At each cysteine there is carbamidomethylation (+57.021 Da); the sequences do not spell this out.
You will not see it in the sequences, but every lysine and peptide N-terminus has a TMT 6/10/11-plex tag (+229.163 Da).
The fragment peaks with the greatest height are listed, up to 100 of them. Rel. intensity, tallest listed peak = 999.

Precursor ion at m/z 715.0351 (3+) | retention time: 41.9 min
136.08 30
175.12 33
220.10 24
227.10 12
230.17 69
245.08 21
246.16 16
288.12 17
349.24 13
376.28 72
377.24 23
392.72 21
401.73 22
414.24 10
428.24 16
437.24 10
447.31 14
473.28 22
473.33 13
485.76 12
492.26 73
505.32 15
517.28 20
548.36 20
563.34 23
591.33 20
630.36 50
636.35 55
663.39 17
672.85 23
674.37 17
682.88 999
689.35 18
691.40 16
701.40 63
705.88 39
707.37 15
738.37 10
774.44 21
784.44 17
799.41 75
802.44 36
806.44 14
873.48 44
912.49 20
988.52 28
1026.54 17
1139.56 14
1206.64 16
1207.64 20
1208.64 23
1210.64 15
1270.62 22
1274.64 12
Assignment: AESLATADENLYYNIAR (confidence 99%)
Modifications: only the fixed ones | Chemical formula: C91[13C]4H148N23[15N]O32 | Matched intensity: 25% | Cleavages seen: 12 of 16 | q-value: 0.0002 | Source protein: Tetratricopeptide repeat protein (DQK91_20635, A0A6P1ZCB6) | Species: Oceanidesulfovibrio marinus | Precursor neutral mass: 2142.083 Da | Residues whose order the peaks leave open: A1-S3, D8-E9, N14-I15
Fragment matches: 799.41 y6+ | 230.17 whole tag | 701.40 b5+ | 636.35 y5+ | 630.36 b4+ | 873.48 b7+ | 802.44 b6+ | 175.12 y1+ | 136.08 immonium Y | 473.28 y4+ | 517.28 b3+ | 912.49 y7+ | 1026.54 y8+ | 784.44 b6-H2O+ | 288.12 TAD internal | 246.16 y2+

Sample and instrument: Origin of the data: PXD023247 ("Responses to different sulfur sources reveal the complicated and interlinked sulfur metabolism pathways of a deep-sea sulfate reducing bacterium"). Sample species: Oceanidesulfovibrio marinus. Recorded for this sample: run type: fraction series; strain: CS1; material: cells. Proteolysis was carried out with trypsin. Setup: Q Exactive Plus, HCD.